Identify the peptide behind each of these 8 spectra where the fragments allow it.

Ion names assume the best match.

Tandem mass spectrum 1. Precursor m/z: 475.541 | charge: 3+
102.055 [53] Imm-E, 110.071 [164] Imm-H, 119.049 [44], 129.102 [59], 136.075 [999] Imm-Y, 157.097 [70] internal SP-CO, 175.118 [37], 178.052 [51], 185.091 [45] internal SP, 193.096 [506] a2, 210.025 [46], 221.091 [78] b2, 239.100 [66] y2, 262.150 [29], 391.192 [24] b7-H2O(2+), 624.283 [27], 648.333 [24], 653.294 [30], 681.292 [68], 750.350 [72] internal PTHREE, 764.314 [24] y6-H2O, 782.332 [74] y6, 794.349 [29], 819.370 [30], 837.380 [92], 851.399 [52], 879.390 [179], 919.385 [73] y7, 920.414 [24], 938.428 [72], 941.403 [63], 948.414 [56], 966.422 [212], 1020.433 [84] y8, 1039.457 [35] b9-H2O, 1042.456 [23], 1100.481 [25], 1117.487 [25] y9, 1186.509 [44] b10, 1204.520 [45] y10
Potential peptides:
* GYSPTHREEEYG - secure
Calculated mass: 1423.6004 Da
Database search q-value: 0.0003
Cleavage: one end was not made by the enzyme

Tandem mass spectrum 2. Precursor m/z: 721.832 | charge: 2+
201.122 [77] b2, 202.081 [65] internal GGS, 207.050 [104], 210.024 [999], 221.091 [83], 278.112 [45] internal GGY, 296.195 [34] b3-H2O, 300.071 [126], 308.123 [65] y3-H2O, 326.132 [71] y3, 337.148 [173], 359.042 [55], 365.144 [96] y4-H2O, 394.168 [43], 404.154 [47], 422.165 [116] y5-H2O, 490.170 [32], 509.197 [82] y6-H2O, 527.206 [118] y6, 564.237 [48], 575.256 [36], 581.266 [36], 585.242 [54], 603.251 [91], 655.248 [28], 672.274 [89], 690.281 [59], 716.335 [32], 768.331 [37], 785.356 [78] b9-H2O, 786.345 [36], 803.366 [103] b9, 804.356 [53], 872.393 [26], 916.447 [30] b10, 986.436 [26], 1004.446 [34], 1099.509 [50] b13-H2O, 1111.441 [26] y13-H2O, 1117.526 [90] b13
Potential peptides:
* ISIGGGSC(cam)AISGGYGS - probable
Calculated mass: 1441.6507 Da
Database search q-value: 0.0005
Cleavage: one end was not made by the enzyme

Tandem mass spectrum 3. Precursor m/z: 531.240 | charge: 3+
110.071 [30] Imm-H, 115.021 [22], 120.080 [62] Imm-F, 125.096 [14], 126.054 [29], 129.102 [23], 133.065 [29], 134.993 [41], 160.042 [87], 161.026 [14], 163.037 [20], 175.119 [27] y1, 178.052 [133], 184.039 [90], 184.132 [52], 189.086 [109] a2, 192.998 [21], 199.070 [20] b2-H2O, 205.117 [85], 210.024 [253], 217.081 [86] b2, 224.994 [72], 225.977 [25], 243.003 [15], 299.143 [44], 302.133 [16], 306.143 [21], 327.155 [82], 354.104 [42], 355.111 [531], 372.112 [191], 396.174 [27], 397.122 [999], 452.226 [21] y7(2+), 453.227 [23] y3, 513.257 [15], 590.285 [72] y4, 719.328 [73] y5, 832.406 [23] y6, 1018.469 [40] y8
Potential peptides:
* SEEDLDALEHMFR - secure
Calculated mass: 1590.6984 Da
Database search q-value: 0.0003
Cleavage: one end was not made by the enzyme

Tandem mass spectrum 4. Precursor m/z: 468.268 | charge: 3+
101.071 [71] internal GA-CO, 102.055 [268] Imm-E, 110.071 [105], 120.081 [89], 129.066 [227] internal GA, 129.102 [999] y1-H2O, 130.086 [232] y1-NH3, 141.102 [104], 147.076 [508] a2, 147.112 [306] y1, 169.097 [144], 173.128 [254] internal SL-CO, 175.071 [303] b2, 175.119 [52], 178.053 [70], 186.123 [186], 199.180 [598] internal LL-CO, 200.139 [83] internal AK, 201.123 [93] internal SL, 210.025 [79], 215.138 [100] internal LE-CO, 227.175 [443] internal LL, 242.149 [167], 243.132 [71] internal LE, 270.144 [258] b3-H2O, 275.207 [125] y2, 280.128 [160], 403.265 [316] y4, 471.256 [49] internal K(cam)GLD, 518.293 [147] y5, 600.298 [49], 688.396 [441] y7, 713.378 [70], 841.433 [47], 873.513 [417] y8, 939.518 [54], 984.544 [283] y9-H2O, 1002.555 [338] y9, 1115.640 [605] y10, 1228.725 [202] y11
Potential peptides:
* SSLLEK(cam)GLDGAKK - favoured

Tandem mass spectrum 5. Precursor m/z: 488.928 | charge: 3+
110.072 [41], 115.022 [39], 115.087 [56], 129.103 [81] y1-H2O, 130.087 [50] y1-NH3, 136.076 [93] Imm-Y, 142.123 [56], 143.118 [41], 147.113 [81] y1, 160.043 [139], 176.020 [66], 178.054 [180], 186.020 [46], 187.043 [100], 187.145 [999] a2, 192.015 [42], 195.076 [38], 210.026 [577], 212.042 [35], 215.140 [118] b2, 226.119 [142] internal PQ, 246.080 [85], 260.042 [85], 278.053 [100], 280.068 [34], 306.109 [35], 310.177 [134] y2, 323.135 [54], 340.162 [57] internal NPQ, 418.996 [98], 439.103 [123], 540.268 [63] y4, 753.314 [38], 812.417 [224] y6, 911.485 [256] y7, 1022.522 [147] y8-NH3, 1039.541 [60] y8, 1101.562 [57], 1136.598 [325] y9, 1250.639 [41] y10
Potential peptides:
* TINPQVSK(cam)TEYK - favoured

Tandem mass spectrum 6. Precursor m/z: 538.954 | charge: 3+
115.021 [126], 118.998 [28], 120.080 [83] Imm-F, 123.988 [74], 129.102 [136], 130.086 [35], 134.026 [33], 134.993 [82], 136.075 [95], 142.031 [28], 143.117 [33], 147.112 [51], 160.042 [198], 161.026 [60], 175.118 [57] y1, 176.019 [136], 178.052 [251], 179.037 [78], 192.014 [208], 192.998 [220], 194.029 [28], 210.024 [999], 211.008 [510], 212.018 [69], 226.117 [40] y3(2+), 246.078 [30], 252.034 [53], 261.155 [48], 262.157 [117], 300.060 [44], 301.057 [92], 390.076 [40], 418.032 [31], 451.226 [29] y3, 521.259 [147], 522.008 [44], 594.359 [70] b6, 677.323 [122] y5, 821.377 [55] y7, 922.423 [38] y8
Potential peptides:
* KVTPPAVTGSPEFER - probable
Calculated mass: 1613.8413 Da
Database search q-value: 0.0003
Cleavage: one end was not made by the enzyme

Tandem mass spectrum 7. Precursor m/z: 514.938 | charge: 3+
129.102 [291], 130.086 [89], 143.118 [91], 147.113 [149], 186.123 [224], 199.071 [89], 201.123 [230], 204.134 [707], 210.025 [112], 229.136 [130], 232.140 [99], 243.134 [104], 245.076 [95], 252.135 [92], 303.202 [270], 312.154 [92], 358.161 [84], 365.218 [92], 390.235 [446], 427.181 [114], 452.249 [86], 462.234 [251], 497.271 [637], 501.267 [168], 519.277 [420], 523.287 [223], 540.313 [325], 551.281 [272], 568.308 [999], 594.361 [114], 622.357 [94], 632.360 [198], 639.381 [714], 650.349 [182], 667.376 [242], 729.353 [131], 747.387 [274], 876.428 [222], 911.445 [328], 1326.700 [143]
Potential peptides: no confident match

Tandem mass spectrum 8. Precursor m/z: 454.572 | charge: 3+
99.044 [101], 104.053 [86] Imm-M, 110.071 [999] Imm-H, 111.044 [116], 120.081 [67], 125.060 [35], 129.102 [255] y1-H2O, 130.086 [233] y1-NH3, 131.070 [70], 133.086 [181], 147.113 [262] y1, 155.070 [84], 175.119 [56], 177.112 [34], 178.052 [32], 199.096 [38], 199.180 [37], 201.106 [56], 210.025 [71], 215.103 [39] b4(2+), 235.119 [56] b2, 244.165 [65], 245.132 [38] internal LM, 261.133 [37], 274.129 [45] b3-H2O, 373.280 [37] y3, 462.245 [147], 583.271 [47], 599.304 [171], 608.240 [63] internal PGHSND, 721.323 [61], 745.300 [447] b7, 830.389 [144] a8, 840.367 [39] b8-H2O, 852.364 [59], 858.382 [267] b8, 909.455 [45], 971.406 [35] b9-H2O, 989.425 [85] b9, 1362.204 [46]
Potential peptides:
* HPGHSNDLMLIK - secure
Calculated mass: 1360.6922 Da
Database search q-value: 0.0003
Cleavage: one end was not made by the enzyme

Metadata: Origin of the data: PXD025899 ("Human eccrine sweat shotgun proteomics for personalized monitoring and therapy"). Source species: Homo sapiens. The peptides result from digestion with trypsin. Measured on Q Exactive Plus. Where isotope peaks gave a fragment's charge, it was converted to its singly charged m/z.